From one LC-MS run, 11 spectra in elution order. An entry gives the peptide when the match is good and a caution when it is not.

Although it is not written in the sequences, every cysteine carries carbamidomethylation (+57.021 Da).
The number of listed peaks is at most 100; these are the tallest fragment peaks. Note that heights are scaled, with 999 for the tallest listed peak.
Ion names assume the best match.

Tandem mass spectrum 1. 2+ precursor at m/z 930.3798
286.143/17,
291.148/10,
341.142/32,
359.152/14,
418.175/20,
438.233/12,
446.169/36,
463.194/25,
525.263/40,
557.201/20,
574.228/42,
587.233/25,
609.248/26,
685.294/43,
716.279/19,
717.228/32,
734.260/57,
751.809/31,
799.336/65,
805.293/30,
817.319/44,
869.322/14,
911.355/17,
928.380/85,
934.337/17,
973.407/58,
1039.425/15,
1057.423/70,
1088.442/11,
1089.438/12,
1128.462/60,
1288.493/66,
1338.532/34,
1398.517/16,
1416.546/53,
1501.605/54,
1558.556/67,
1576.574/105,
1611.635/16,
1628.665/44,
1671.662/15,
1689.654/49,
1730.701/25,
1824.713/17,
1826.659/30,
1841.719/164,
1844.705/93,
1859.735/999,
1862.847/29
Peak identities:
341.14: b3-H2O
359.15: b3
587.23: y4
609.25: b5
716.28: y5
817.32: y6
869.32: b7-H2O
973.41: y8
1088.44: y9
1089.44: y9 13C
1338.53: y11
1501.61: y12
1611.64: y13-H2O
1730.70: y14
1859.74: prec
Putative IDs:
  ETQYSYDGVTEHCDR (90%)
Elemental formula: C76H110N22O31S
Calculated mass: 1858.7428 Da
Likely also present: GDLCQCAEENCSYQK, 2+, precursor 931.36. Ions: y3 438.23, b4 446.17, y4 525.26, b5 574.23, y5 685.29, b6 734.26, y6 799.34, b7 805.29, y7 928.38, b8 934.34, y8 1057.42, y9 1128.46, y10 1288.49, y11 1416.55, y12 1576.57, y13 1689.65

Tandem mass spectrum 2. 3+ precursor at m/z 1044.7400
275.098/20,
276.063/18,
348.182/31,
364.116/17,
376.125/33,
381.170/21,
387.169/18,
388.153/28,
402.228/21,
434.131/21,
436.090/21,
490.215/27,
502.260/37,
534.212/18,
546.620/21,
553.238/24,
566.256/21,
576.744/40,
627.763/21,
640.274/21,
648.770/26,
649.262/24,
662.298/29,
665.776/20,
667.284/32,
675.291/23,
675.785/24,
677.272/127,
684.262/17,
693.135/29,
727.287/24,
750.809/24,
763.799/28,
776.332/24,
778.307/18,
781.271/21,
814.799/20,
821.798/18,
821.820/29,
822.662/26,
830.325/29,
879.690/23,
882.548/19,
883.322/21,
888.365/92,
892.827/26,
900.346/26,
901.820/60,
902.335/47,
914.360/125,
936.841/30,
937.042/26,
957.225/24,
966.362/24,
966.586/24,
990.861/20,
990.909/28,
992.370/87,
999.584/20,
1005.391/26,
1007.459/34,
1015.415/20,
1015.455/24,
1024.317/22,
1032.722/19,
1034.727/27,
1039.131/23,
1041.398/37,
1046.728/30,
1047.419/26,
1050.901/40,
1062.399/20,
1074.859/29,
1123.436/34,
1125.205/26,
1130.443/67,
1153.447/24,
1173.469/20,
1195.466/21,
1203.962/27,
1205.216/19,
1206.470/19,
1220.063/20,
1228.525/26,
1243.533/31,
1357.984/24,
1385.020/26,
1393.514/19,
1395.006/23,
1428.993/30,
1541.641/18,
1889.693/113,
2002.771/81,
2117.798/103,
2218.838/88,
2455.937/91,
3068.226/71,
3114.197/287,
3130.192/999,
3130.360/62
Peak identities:
348.18: y3
376.13: GSAC internal
434.13: SACD internal
502.26: y5-CH4SO
566.26: y5
576.74: b9++
648.77: b11++
665.78: y12++
675.29: b12-H2O++
675.79: b12-NH3++
677.27: b5
821.82: b14++
883.32: y15++
888.37: b7
892.83: b15-H2O++
901.82: b15++
914.36: y8
936.84: b16-NH3++
990.86: y18++
1015.42: y9
1041.40: y19++
1050.90: b18-NH3++
1130.44: y10
1153.45: b20++
1195.47: b21-NH3++
1203.96: b21++
1243.53: y11
1889.69: b16
2002.77: b17
2117.80: b18
2218.84: b19
2455.94: y22
Putative IDs:
  KCICDPNYTGSACDCSLDTSTCM(+15.99)ASNK (99%)
Elemental formula: C120H194N36O50S6
Calculated mass: 3131.2069 Da

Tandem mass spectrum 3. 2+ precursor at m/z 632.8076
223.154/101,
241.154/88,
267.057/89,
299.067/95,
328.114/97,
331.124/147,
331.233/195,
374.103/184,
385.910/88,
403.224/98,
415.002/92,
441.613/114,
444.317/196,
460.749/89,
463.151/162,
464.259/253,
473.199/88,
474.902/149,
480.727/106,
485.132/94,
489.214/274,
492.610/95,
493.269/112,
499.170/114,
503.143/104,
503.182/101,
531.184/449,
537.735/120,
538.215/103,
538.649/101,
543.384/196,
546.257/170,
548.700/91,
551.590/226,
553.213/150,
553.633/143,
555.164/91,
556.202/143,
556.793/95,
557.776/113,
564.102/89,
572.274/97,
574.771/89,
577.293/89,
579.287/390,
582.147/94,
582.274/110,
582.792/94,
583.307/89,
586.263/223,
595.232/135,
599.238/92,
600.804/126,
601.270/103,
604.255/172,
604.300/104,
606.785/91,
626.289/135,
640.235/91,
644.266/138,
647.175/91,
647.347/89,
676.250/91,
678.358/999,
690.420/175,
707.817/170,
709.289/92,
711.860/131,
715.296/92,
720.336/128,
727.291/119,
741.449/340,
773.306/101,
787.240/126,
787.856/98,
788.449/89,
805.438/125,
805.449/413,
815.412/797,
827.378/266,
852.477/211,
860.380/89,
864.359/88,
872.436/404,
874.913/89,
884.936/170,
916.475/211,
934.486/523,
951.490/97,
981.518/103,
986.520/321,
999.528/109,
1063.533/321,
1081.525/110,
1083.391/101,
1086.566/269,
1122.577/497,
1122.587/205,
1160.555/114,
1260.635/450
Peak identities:
331.12: b3
331.23: y3
403.22: y7++
444.32: y4
543.38: y5
600.80: prec-CH4SO++
690.42: y6
741.45: y7-CH4SO
805.45: y7
916.48: y8-H2O
934.49: y8
999.53: y9-CH4SO
1063.53: y9
1086.57: y10-CH4SO
Putative IDs:
  NSEEDM(+15.99)VLALK (90%)
Elemental formula: C52H89N13O21S
Calculated mass: 1263.6017 Da
Likely also present: ELDDYHHLGHVDAAFR, 3+, precursor 632.30. Ions: y4 464.26, y5 579.29, y6 678.36, b6 773.31, y7 815.41, y8 872.44, y10 1122.58

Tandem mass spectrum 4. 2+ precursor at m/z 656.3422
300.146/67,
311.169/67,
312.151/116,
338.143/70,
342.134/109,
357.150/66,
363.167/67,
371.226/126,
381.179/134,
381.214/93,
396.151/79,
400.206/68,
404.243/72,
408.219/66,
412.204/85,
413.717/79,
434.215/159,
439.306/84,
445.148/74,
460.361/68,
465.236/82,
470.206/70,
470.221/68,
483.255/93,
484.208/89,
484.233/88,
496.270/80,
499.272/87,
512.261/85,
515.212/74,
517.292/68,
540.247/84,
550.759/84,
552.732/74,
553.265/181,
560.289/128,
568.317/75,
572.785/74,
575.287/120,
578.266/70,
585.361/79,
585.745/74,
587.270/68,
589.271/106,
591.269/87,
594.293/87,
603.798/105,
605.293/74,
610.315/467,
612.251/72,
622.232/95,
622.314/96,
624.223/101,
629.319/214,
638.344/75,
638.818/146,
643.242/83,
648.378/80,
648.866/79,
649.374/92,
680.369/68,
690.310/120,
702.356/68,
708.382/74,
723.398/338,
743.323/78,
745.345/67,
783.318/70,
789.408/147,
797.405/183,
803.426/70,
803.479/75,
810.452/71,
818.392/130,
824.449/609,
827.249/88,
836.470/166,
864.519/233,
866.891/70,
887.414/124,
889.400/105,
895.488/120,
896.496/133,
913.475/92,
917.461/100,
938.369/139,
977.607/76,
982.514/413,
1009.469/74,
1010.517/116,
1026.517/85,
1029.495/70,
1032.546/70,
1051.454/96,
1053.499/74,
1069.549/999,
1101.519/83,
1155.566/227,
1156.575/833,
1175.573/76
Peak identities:
470.22: b5-H2O
496.27: y4
589.27: b6
610.32: y5
702.36: b7
723.40: y6
824.45: y7
895.49: y8
896.50: y8 13C
1010.52: y9
Putative IDs:
  LSTDATLNSYVK (90%)
Elemental formula: C57H94N14O21
Calculated mass: 1310.6718 Da

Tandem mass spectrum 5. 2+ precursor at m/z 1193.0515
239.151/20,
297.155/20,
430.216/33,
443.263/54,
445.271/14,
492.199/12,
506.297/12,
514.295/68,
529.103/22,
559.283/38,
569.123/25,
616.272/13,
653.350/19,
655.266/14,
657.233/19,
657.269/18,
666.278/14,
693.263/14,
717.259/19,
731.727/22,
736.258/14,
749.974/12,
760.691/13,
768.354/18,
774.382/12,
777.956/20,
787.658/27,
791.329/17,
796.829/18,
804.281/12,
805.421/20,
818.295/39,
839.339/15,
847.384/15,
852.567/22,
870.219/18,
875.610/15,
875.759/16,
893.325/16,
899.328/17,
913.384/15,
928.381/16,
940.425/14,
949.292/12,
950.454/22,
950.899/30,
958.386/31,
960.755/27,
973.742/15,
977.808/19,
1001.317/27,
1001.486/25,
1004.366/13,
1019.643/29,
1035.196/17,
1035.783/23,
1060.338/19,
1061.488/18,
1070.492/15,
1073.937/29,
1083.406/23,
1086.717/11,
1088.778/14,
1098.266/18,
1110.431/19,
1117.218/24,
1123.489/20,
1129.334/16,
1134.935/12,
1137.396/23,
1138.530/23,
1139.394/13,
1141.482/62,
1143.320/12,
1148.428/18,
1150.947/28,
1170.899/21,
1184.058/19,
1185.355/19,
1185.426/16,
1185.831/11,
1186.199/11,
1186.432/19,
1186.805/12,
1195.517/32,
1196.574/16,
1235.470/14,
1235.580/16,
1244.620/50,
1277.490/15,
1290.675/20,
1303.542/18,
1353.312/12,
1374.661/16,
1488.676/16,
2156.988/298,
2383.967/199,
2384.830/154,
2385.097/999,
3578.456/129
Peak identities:
443.26: y4
506.30: b5-H2O
514.30: y5
653.35: b6
805.42: y7
1070.49: y19-NH3++
1123.49: b10-H2O
1141.48: b10
1184.06: prec-H2O++
1244.62: y11
1488.68: y13
2156.99: y19
2385.10: prec
Putative IDs:
  EVPVVEDEDEPDLNYQAPAQK (90%)
Elemental formula: C103H157N25O40
Calculated mass: 2384.1020 Da

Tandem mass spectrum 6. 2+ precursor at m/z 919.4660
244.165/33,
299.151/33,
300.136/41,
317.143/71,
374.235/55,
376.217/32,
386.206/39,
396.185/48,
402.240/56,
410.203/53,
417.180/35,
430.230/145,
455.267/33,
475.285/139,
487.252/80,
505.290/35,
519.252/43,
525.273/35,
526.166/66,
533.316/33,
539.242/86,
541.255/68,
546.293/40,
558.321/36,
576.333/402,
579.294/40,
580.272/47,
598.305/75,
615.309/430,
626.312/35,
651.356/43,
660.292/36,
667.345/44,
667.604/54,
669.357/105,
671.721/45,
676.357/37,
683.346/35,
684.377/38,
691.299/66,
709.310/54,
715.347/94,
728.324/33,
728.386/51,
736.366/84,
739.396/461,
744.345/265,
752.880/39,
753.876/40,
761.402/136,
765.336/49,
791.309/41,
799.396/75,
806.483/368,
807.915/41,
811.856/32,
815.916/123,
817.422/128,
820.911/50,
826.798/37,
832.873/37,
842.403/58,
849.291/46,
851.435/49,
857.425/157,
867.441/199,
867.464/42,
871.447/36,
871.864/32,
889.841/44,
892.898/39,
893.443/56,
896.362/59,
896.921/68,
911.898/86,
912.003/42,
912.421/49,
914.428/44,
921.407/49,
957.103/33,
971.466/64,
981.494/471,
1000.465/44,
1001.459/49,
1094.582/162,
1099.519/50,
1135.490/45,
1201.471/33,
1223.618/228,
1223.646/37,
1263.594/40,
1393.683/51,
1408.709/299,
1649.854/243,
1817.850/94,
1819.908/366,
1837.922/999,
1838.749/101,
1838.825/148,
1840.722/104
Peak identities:
317.14: b3
374.24: y3
430.23: b4
475.29: y4
487.25: b5
519.25: INQY internal
558.32: y5-H2O
576.33: y5
615.31: b6
667.35: y11-H2O++
676.36: y11++
739.40: y6
744.35: b7
752.88: y13-NH3++
761.40: y13++
857.43: b8
867.46: y7
971.47: b9
981.49: y8
1094.58: y9
1099.52: b10
1223.62: y10
1408.71: y12
1649.85: y14
1837.92: prec
Putative IDs:
  TSQLGQEINQYTTNLK (99%)
Elemental formula: C78H128N22O29
Calculated mass: 1836.9218 Da

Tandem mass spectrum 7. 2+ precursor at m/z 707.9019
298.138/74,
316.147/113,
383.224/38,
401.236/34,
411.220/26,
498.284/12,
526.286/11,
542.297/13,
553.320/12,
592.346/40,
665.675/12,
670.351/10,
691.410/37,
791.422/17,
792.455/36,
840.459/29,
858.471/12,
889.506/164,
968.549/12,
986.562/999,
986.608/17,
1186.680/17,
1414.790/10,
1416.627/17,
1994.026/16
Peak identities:
298.14: b3-H2O
316.15: b3
411.22: b4-H2O
526.29: b5
542.30: PPTVF internal
592.35: y5
670.35: PPTVFQ internal
691.41: y6
792.46: y7
889.51: y8
968.55: y9-H2O
986.56: y9
1186.68: y11
1414.79: prec
Putative IDs:
  LDSLPPTVFQGLK (99%)
Elemental formula: C66H107N15O19
Calculated mass: 1413.7868 Da

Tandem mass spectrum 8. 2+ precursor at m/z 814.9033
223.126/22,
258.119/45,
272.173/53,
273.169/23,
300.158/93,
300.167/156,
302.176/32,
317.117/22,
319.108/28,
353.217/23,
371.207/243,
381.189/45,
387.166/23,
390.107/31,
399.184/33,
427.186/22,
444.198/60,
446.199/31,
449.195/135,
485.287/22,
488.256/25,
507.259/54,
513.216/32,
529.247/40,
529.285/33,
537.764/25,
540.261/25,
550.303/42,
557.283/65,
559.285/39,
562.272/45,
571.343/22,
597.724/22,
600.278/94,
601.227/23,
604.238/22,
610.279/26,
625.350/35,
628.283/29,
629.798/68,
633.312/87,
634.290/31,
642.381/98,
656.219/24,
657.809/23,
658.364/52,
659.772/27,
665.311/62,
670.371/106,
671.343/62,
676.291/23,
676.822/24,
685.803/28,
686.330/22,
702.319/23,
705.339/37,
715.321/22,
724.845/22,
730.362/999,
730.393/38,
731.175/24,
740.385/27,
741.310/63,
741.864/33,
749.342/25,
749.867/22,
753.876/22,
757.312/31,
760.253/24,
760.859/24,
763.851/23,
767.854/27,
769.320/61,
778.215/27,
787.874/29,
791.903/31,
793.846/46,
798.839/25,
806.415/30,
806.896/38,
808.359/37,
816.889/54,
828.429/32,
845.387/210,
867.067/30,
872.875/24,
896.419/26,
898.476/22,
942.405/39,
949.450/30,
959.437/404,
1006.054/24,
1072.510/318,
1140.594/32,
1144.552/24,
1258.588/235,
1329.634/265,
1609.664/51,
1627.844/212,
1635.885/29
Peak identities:
272.17: a2
300.17: b2
371.21: b3
444.20: WAW internal
449.20: y3
529.29: a4
557.28: b4
562.27: y4
629.80: y10++
633.31: y5
665.31: y11++
670.37: b5
730.36: y6
749.34: y12-H2O++
845.39: y7
942.41: y8-NH3
959.44: y8
1072.51: y9
1258.59: y10
1329.63: y11
Putative IDs:
  IWAWLNDPALNCR (99%)
Elemental formula: C74H109N21O19S
Calculated mass: 1627.7929 Da

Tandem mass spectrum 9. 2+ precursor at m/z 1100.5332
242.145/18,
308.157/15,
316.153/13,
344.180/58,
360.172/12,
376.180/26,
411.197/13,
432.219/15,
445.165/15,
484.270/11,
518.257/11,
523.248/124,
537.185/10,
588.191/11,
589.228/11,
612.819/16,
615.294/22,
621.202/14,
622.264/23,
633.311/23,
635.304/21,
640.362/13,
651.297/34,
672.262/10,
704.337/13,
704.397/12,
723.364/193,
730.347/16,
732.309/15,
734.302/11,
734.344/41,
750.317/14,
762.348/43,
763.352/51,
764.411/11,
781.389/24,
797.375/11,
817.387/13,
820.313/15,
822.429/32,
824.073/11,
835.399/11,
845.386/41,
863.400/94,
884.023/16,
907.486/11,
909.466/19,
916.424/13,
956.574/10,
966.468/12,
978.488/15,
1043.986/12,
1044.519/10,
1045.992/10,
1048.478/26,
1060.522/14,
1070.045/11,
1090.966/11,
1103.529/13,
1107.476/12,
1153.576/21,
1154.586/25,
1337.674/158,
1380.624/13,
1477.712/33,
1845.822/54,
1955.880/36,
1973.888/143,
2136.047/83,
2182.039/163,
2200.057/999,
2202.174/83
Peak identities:
376.18: y3
518.26: PFSVS internal
523.25: y4
615.29: b5-H2O
633.31: b5
723.36: y6
762.35: b6
822.43: y7
835.40: a7
845.39: b7-H2O
863.40: b7
909.47: y8
1043.99: y18++
1153.58: y10
1154.59: y10 13C
1337.67: y12
1477.71: b13
1845.82: y16
1955.88: y17-H2O
1973.89: y17
2200.06: prec
Putative IDs:
  LLQMM(+15.99)ETPSPFSVSLFNDK (75%)
  LLQM(+15.99)METPSPFSVSLFNDK (20%)

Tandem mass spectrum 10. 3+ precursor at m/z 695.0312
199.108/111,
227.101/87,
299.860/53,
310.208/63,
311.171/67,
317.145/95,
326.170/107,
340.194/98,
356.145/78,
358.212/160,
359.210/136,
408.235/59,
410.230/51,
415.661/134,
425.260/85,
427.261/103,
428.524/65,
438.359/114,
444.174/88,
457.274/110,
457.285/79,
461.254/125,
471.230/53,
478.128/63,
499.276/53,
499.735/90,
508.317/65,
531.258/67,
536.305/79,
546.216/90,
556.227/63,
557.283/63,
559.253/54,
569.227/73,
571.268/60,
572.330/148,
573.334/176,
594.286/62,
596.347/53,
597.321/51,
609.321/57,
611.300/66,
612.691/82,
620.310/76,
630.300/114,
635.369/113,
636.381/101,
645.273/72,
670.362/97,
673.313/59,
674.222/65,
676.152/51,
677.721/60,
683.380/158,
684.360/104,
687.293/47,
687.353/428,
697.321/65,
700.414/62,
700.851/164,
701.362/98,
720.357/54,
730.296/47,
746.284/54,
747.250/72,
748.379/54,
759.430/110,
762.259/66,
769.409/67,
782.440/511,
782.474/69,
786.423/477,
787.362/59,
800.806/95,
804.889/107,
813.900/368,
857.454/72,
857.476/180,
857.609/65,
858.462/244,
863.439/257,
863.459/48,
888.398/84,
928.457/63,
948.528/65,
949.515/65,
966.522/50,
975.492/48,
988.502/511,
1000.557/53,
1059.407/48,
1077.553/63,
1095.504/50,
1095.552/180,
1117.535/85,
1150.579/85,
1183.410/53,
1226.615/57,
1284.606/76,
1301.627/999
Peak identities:
199.11: PE-CO internal
227.10: PE internal
326.17: VPE internal
358.21: b3
408.24: y3-NH3
425.26: y3
457.29: b4
536.31: PIVPE internal
572.33: y4
594.29: y10-NH3++
683.38: b6
687.35: y5
700.85: y12++
769.41: y6-NH3
782.44: b7
786.42: y6
804.89: y14-H2O++
813.90: y14++
857.45: y7
863.44: y15++
948.53: b9-H2O
966.52: b9
988.50: y8
1077.55: b10-H2O
1095.55: b10
1117.54: y9
1226.62: b11
1284.61: y11-NH3
1301.63: y11
Putative IDs:
  FPIVPEVPSEMAVDFHLR (90%)
Elemental formula: C97H147N23O26S
Calculated mass: 2082.0608 Da

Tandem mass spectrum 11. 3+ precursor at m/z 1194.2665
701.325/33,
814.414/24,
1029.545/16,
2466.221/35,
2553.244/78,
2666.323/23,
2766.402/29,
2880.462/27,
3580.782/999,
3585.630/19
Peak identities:
701.33: b7
814.41: b8
2466.22: y24
2553.24: y25
2666.32: y26
2880.46: y28
3580.78: prec
Putative IDs:
  ALAGCDLLTISPGLLGELSQDHSAVTCSLTPQGAK (60%)

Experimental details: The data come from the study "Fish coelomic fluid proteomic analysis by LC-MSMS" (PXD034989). The enzyme used for digestion was trypsin. Measured on timsTOF Pro.